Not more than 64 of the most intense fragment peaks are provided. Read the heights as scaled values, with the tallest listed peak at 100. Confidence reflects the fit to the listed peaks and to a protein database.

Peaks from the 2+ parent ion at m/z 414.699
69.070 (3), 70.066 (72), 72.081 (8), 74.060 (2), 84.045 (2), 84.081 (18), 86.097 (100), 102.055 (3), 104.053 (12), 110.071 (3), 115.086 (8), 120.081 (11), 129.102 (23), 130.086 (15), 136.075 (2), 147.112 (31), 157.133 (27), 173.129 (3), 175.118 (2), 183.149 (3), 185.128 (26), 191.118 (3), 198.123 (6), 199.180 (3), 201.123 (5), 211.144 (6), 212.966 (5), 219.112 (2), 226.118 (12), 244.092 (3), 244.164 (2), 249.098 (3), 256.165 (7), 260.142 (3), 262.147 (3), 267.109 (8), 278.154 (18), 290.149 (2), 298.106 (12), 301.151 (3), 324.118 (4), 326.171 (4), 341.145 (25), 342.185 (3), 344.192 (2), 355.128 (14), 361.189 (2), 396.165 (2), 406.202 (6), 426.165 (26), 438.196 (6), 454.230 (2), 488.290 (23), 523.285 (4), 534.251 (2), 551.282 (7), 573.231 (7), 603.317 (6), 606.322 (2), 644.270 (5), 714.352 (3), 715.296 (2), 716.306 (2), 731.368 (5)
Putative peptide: IAAFAGC[Trioxidation]K, strong, 90%
Mods: trioxidation on C7
Elemental formula: C35H57N9O12S
Theoretical neutral mass: 827.3847 Da
Bond coverage: 6 of 7
Neutral mass: 827.383 Da
Explained peaks:
  84.081 immonium K-17
  86.097 immonium L/I
  120.081 immonium F
  129.102 y1-18
  130.086 y1-17
  147.112 y1
  157.133 a2
  185.128 b2
  191.118 internal AF-28
  219.112 internal AF
  256.165 b3
  290.149 internal AAF
  298.106 y2
  355.128 y3
  361.189 internal AAFA
  426.165 y4
  573.231 y5
  644.270 y6

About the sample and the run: The sample was prepared from Bos taurus. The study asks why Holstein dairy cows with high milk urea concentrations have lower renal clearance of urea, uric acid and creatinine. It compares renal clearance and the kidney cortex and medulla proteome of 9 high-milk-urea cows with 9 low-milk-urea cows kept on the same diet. Recorded for this sample: strain: German Holstein; material: kidney cortex and medulla; medium: total mixed ration, 15% crude protein. Proteolysis was carried out with trypsin. Spectrometer: Q Exactive HF.